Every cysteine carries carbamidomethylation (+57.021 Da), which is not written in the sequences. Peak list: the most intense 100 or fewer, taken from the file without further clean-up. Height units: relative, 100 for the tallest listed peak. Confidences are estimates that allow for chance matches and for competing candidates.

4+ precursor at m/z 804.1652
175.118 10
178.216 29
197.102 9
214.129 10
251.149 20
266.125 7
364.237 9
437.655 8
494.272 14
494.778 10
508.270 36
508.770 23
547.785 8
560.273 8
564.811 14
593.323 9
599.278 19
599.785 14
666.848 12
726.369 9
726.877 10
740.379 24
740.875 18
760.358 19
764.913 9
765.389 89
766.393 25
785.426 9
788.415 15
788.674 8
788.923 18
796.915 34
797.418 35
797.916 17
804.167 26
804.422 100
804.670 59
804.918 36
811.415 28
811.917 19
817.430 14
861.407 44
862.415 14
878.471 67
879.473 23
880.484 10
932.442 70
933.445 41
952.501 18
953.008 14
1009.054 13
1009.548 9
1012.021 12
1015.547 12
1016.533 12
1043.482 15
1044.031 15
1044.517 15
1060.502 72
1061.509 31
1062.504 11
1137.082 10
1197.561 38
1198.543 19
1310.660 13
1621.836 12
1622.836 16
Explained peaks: y1 = 175.12, b2-17 = 197.10, b2 = 214.13, internal LH = 251.15, internal HQ = 266.13, internal LHL = 364.24, b9^2 = 508.27, b9^2 13C = 508.77, y4 = 560.27, b10^2 = 564.81, b11^2 = 593.32, y10^2 = 599.28, y10^2 13C = 599.79, b12^2 = 666.85, b13^2 = 740.38, b13^2 13C = 740.88, y6 = 760.36, b7 = 765.39, b7 13C = 766.39, b14-17^2 = 788.42, b14-17^2 13C = 788.92, b14^2 = 796.92, b14^2 13C = 797.42, b14^2 13C2 = 797.92, precursor^4 = 804.17, y14^2 = 811.42, y14^2 13C = 811.92, y7 = 861.41, y7 13C = 862.42, b8 = 878.47, b8 13C = 879.47, b8 13C2 = 880.48, y8 = 932.44, y8 13C = 933.45, b17^2 = 952.50, b17^2 13C = 953.01, b18^2 = 1009.05, b18^2 13C = 1009.55, b9 = 1015.55, y9-17 = 1043.48, y9 = 1060.50, y9 13C = 1061.51, y9 13C2 = 1062.50, y10 = 1197.56, y11 = 1310.66, y14 = 1621.84, y14 13C = 1622.84
Peptide: GRPEPLDLHLGM(+15.99)FLPTLLHQATAEQQER (99%)
Monoisotopic mass: 3212.6401 Da | Intensity explained: 73% | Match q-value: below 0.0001

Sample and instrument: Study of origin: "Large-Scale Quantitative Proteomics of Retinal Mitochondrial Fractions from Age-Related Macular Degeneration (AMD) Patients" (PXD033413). Source organism: Homo sapiens. Conditions of this sample: material: retinal pigment epithelium, organelle-enriched fraction; clinical group: early AMD (Minnesota Grading System stage 2). The digest was prepared with trypsin. MS instrument: Orbitrap Fusion Lumos.